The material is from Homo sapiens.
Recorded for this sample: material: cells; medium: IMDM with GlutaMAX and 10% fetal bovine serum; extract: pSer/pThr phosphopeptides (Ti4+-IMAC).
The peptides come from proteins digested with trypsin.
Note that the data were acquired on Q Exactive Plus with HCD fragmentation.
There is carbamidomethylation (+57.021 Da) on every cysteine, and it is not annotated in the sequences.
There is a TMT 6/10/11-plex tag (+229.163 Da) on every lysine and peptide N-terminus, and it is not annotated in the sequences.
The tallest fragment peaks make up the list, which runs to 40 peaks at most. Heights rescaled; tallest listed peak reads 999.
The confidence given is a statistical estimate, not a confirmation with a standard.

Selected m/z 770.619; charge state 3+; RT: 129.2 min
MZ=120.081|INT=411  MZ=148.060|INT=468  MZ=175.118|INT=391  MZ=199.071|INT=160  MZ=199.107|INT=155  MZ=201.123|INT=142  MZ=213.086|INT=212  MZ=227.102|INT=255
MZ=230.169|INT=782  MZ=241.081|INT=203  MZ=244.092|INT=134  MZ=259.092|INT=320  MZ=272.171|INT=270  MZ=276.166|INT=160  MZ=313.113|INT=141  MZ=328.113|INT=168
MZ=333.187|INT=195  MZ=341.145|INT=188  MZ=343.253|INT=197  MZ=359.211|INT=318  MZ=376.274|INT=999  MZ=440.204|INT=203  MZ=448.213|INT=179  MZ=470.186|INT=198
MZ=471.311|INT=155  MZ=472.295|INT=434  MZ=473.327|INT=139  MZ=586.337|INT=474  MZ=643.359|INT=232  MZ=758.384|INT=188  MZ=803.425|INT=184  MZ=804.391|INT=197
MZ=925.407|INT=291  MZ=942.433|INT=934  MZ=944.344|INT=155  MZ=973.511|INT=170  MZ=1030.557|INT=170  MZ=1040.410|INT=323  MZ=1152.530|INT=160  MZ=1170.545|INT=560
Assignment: ELNGDS(ph)DLDPENES(ph)EEE
Probability correct: 0.99
Backbone bonds with an ion: 7 of 16
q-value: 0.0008
Protein: WD repeat-containing protein 43 (WDR43, Q15061)
Taxon: Homo sapiens
Measured neutral mass: 2308.835 Da
Order not fixed by the main ion series: S6-D7, L8-E16
Matched peaks: 148.060 y1 | 230.169 tag ion | 259.092 y2-H2O | 341.145 PEN internal | 359.211 b1 | 470.186 PENE internal | 472.295 b2 | 586.337 b3 | 643.359 b4 | 758.384 b5 | 942.433 b7-H3PO4 | 944.344 y8-H3PO4 | 1040.410 b7 | 1170.545 b9-H3PO4